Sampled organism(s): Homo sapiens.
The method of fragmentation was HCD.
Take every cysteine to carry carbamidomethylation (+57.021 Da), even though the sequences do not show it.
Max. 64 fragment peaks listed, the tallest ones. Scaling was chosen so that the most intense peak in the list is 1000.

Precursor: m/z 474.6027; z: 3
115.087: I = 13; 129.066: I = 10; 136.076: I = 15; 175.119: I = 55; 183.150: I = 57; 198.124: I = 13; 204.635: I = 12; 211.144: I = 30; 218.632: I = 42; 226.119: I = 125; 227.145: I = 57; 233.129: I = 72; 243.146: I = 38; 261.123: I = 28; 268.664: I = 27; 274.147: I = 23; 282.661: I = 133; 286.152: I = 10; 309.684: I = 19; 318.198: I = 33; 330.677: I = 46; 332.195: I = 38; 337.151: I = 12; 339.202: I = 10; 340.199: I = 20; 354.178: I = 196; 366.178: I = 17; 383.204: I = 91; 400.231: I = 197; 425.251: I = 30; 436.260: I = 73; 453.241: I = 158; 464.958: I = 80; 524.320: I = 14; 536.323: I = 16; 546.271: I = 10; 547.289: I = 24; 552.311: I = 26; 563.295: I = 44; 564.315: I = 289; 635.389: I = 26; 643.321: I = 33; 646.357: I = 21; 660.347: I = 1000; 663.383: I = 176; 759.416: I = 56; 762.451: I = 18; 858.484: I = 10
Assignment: PIPQQVVPYPQR
Chance of being right: 0.99
Modified residues: none
Elemental formula: C66H104N18O17
Calculated monoisotopic mass: 1420.7827 Da
Precursor mass error: +2.5 ppm
Intensity explained: 78%
Protein's organism: Homo sapiens
Observed mass: 1420.786 Da
Labelled peaks:
115.087: I = 13 "none"; 129.066: I = 10 "none"; 136.076: I = 15 "imm(Y)"; 175.119: I = 55 "y1+"; 183.150: I = 57 "a2+"; 198.124: I = 13 "PQ-CO internal"; 204.635: I = 12 "none"; 211.144: I = 30 "b2+"; 218.632: I = 42 "none"; 226.119: I = 125 "PQ internal"; 227.145: I = 57 "none"; 233.129: I = 72 "PY-CO internal"; 243.146: I = 38 "none"; 261.123: I = 28 "PY internal"; 268.664: I = 27 "none"; 274.147: I = 23 "none"; 282.661: I = 133 "none"; 286.152: I = 10 "y2-NH3+"; 309.684: I = 19 "none"; 318.198: I = 33 "none"; 330.677: I = 46 "y5++"; 332.195: I = 38 "none"; 337.151: I = 12 "none"; 339.202: I = 10 "IPQ internal"; 340.199: I = 20 "none"; 354.178: I = 196 "PQQ internal"; 366.178: I = 17 "none"; 383.204: I = 91 "y3-NH3+"; 400.231: I = 197 "y3+"; 425.251: I = 30 "none"; 436.260: I = 73 "b4+"; 453.241: I = 158 "none"; 464.958: I = 80 "none"; 524.320: I = 14 "none"; 536.323: I = 16 "a5+"; 546.271: I = 10 "y4-NH3+"; 547.289: I = 24 "b5-NH3+"; 552.311: I = 26 "PQQVV internal"; 563.295: I = 44 "y4+"; 564.315: I = 289 "b5+"; 635.389: I = 26 "a6+"; 643.321: I = 33 "y5-NH3+"; 646.357: I = 21 "b6-NH3+"; 660.347: I = 1000 "y5+"; 663.383: I = 176 "b6+"; 759.416: I = 56 "y6+"; 762.451: I = 18 "b7+"; 858.484: I = 10 "y7+"